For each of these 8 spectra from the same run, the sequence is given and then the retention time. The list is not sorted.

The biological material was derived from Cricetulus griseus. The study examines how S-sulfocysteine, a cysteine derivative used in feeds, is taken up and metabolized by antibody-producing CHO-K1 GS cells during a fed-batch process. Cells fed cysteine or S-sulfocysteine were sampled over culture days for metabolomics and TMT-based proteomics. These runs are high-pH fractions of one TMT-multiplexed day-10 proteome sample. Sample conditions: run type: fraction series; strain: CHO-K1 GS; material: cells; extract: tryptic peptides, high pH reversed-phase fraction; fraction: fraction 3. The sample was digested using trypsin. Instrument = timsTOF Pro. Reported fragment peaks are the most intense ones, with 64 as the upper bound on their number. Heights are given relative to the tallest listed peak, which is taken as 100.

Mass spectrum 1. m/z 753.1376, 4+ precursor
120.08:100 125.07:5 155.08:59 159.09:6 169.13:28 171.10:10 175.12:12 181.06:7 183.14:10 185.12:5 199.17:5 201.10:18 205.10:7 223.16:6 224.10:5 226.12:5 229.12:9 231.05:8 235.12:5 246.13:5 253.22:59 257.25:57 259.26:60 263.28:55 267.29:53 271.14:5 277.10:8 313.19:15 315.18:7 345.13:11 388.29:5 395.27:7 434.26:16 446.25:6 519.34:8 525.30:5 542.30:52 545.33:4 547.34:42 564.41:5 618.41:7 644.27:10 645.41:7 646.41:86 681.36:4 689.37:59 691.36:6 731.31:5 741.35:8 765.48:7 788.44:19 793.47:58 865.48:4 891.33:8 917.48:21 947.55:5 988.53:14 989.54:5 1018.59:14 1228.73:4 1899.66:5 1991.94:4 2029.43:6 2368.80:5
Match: (+304.21)-EIVFPGAPGSC(+57.02)LESC(+57.02)LAEVFPVGNR (0.99)
Peak identities: 120.08 F immonium; 155.08 internal PG; 175.12 y1; 226.12 internal PGA; 229.12 internal EV; 271.14 internal VGN; 434.26 b1; 519.34 a2; 542.30 y5; 547.34 b2; 618.41 a3; 646.41 b3; 689.37 y6; 765.48 a4; 788.44 y7; 793.47 b4; 917.48 y8; 947.55 b6; 988.53 y9; 1018.59 b7; 1991.94 y18
Retention time: 170.2 min

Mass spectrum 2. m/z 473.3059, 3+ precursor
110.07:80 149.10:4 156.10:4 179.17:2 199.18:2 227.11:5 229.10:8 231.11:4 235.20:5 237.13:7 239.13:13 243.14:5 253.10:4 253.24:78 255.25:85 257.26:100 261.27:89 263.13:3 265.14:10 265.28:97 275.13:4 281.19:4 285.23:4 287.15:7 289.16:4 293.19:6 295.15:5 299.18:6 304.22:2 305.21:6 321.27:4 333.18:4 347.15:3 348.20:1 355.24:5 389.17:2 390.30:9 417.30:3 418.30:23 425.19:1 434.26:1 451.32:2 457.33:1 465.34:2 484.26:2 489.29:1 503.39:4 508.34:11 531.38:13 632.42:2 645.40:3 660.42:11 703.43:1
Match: (+304.21)-LIEIHGK(+304.21) (0.98)
Peak identities: 110.07 H immonium; 305.21 intact tag; 390.30 a1; 418.30 b1; 451.32 y1; 508.34 y2; 531.38 b2; 632.42 a3; 645.40 y3; 660.42 b3
Retention time: 85.8 min

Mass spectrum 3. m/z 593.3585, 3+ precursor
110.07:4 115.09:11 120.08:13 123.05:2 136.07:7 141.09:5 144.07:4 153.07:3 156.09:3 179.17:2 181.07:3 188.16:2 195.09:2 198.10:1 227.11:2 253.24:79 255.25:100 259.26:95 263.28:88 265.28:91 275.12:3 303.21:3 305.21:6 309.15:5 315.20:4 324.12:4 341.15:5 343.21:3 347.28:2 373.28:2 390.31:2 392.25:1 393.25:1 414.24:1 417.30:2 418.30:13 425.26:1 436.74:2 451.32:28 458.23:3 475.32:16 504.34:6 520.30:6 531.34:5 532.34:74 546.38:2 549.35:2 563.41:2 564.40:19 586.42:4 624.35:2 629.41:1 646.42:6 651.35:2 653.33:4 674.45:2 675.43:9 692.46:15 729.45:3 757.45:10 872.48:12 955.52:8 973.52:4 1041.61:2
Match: (+304.21)-LGGPQDTLQLK(+304.21) (0.99)
Peak identities: 305.21 intact tag; 341.15 internal PQD; 390.31 a1; 418.30 b1; 451.32 y1; 475.32 b2; 504.34 a3; 532.34 b3; 564.40 y2; 674.45 y3-18; 675.43 y3-17; 692.46 y3; 729.45 a5; 757.45 b5; 872.48 b6; 955.52 b7-18; 973.52 b7
Retention time: 110.5 min

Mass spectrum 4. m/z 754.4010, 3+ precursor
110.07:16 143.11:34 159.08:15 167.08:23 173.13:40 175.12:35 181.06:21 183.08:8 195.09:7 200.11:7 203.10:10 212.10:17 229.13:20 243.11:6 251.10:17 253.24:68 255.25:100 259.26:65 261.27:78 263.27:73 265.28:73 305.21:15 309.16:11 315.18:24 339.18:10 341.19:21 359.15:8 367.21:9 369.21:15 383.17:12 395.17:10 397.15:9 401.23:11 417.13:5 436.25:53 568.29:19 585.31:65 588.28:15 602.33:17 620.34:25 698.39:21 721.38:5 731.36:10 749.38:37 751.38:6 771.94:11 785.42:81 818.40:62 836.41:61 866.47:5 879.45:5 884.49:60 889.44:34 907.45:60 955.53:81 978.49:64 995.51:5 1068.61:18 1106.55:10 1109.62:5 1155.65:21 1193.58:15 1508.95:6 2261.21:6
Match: (+304.21)-MPSESAAQSLAVSLPNQAR (0.99)
Peak identities: 175.12 y1; 212.10 internal PN; 229.13 y2-17; 243.11 internal NQ; 305.21 intact tag; 341.19 y6-17(2+); 436.25 b1; 568.29 y5-17; 585.31 y5; 602.33 b3-18; 620.34 b3; 698.39 y6; 721.38 a4; 749.38 b4; 785.42 y7; 818.40 b5-18; 836.41 b5; 879.45 a6; 884.49 y8; 889.44 b6-18; 907.45 b6; 955.53 y9; 978.49 b7; 1068.61 y10; 1106.55 b8; 1155.65 y11; 1193.58 b9
Retention time: 114.6 min

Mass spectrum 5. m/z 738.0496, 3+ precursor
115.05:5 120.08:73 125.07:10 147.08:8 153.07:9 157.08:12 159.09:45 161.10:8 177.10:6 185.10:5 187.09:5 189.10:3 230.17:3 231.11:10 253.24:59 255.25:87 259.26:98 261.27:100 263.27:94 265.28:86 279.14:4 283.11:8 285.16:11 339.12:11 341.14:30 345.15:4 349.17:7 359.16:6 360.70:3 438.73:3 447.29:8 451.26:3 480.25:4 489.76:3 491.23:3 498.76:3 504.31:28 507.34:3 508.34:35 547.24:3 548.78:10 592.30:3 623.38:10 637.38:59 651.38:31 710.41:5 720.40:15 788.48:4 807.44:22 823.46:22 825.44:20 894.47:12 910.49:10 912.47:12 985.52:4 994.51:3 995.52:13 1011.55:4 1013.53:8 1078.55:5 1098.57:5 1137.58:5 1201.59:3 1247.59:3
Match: (+304.21)-AAGFSSSTTSTSWEGK(+304.21) (0.99)
Peak identities: 120.08 F immonium; 159.09 W immonium; 447.29 b2; 504.31 b3; 508.34 y2; 637.38 y3; 651.38 b4; 720.40 b5-18; 807.44 b6-18; 823.46 y4; 825.44 b6; 894.47 b7-18; 910.49 y5; 912.47 b7; 985.52 a8; 994.51 y6-17; 995.52 b8-18; 1011.55 y6; 1013.53 b8; 1098.57 y7; 1201.59 b10
Retention time: 94.2 min

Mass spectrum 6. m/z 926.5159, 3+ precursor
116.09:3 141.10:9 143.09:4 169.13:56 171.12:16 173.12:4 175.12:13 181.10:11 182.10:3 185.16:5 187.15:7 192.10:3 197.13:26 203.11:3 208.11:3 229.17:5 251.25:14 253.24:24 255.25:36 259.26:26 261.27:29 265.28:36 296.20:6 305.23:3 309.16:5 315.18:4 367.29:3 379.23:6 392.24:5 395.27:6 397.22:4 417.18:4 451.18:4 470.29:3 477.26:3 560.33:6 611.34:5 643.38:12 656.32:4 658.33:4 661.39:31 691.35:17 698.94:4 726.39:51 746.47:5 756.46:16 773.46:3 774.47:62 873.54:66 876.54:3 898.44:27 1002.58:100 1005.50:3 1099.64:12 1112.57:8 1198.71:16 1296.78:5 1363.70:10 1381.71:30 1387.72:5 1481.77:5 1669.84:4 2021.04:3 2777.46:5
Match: (+304.21)-SPATLVEPVVVPTATLGDPTQPQR (0.99)
Peak identities: 169.13 internal PV-28; 175.12 y1; 197.13 internal PV; 296.20 internal PVV; 315.18 y5(2+); 392.24 b1; 560.33 b3; 611.34 internal PATLVE; 643.38 b4-18; 661.39 b4; 691.35 y13(2+); 726.39 y6; 746.47 a5; 756.46 b5-18; 774.47 b5; 873.54 b6; 898.44 y8; 1002.58 b7; 1099.64 b8; 1112.57 y10; 1198.71 b9; 1363.70 y13-18; 1381.71 y13
Retention time: 139.5 min

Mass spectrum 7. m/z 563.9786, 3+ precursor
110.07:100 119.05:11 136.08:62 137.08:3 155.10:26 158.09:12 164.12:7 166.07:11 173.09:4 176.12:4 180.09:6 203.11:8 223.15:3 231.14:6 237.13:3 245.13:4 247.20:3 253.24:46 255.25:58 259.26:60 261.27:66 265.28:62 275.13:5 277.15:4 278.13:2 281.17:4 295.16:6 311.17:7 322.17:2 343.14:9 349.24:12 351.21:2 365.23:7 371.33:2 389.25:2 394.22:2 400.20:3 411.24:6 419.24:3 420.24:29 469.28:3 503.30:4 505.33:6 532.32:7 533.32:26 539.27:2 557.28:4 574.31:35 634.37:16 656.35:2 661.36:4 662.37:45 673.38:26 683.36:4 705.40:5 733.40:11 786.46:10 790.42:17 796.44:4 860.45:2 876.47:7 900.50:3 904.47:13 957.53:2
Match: (+304.21)-DLEAGNIVYVHR (0.99)
Peak identities: 110.07 H immonium; 136.08 Y immonium; 158.09 y1-17; 237.13 internal VH; 394.22 y3-17; 400.20 internal YVH; 411.24 y3; 420.24 b1; 505.33 a2; 533.32 b2; 557.28 y4-17; 574.31 y4; 634.37 a3; 656.35 y5-17; 662.37 b3; 673.38 y5; 733.40 b4; 786.46 y6; 790.42 b5; 876.47 a6; 900.50 y7; 904.47 b6; 957.53 y8
Retention time: 87.2 min

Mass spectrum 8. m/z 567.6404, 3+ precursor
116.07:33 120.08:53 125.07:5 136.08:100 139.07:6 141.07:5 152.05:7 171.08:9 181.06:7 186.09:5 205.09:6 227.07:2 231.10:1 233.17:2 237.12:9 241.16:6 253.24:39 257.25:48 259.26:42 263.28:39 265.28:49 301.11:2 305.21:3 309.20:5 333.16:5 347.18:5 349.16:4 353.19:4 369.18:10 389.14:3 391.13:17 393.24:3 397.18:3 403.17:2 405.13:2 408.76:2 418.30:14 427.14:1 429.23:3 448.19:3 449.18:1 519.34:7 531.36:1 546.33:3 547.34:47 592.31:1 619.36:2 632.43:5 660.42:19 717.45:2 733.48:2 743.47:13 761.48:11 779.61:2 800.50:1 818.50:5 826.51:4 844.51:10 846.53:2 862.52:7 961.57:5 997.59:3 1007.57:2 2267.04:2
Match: (+304.21)-LELTTYLFGQDP (0.99)
Peak identities: 116.07 y1; 120.08 F immonium; 136.08 Y immonium; 301.11 internal GQD; 305.21 intact tag; 418.30 b1; 519.34 a2; 547.34 b2; 632.43 a3; 660.42 b3; 733.48 a4; 743.47 b4-18; 761.48 b4; 844.51 b5-18; 862.52 b5; 1007.57 b6-18
Retention time: 170.3 min